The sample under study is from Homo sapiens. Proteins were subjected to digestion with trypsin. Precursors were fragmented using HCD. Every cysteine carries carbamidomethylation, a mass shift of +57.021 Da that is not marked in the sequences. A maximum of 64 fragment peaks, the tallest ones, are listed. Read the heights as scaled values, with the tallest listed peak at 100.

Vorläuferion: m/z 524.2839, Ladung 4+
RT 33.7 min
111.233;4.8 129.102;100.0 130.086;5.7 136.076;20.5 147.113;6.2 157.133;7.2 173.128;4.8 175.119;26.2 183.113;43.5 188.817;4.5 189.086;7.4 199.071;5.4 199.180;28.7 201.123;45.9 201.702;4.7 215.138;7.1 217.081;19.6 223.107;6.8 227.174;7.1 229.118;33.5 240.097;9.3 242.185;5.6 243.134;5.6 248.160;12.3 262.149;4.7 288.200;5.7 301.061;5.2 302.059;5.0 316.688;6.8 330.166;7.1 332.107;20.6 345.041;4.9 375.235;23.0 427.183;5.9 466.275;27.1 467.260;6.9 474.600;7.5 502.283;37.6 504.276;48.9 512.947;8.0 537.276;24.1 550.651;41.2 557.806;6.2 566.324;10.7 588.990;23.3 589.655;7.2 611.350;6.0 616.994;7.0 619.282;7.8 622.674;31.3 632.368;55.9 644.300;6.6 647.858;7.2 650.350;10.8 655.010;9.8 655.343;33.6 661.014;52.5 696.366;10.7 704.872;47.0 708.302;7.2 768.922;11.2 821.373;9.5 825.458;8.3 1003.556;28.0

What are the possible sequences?
LDTDLKNYKGNSIKESIR [confident]

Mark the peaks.
- 136.076: imm Y
- 175.119: y1
- 189.086: int DT-CO
- 199.071: int DT-H2O
- 201.123: a2
- 217.081: int DT
- 229.118: b2
- 242.185: int LK
- 288.200: y2
- 316.688: y5++
- 330.166: b3
- 332.107: int DTD
- 375.235: y3
- 427.183: b4-H2O
- 502.283: y9++
- 504.276: y4
- 512.947: y13+++
- 537.276: b9-H2O++
- 550.651: y14+++
- 557.806: y10-NH3++
- 566.324: y10++
- 588.990: y15+++
- 622.674: y16+++
- 632.368: y5
- 647.858: y11++
- 661.014: y17+++
- 696.366: y12-NH3++
- 704.872: y12++
- 768.922: y13++
- 825.458: y14++
- 1003.556: y9

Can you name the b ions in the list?
b2 and b3.

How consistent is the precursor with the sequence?
Taking 524.2852 as the calculated m/z, the error equals -2.5 ppm.

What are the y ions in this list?
y1, y2, y3, y4, y5, y9, y10, y11, y12, y13, y14, y15, y16 and y17.

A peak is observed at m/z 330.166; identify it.
The peak at m/z 330.166 is the ion b3, which here means the first 3 residues (LDT), charge 1+.